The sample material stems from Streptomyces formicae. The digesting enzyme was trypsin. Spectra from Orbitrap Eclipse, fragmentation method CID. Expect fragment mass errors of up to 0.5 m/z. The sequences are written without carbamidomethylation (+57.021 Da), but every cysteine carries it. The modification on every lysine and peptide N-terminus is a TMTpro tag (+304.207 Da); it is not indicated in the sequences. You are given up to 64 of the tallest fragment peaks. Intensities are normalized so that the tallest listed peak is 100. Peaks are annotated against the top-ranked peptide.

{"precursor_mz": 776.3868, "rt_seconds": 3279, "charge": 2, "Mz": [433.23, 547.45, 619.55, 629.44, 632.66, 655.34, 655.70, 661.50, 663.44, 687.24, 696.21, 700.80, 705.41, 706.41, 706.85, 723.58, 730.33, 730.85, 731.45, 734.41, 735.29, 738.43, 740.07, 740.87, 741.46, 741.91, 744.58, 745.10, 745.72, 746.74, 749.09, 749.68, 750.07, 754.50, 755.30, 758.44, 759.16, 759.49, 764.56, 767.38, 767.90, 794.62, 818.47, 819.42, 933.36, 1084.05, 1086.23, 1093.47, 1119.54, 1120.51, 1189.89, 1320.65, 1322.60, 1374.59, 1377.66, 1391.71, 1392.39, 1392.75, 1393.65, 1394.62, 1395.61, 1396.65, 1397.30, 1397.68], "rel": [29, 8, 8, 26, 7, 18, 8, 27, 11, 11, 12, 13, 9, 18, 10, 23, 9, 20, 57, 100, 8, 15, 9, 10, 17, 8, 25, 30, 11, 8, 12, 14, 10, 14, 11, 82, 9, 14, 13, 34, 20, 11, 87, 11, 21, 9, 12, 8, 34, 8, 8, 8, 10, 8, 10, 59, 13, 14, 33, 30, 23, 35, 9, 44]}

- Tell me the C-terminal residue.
  It is arginine (R).

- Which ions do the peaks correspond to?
  y8 = 818.47 | y10 = 1119.54 | b1 = 433.23 | b3 = 734.41 | b6 = 1093.47 | b10 = 1377.66 | y7-17 = 730.33 | a3 = 706.41 | y9 or b5 = 933.36 | precursor-18(2+) = 767.38 | b3 iso1 = 735.29 | y8 iso1 = 819.42 | y10 iso1 = 1120.51

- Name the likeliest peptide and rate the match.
  QWDAQCGGGLR - 0.99

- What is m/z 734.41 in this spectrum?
  m/z 734.41, ion b3, the first 3 residues (QWD), charge 1+.

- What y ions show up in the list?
  y8 and y10.

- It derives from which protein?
  NsdA (J4032_08285, A0ABY3WL75), residues 193 to 203; it is shared, with other genes numbering 1.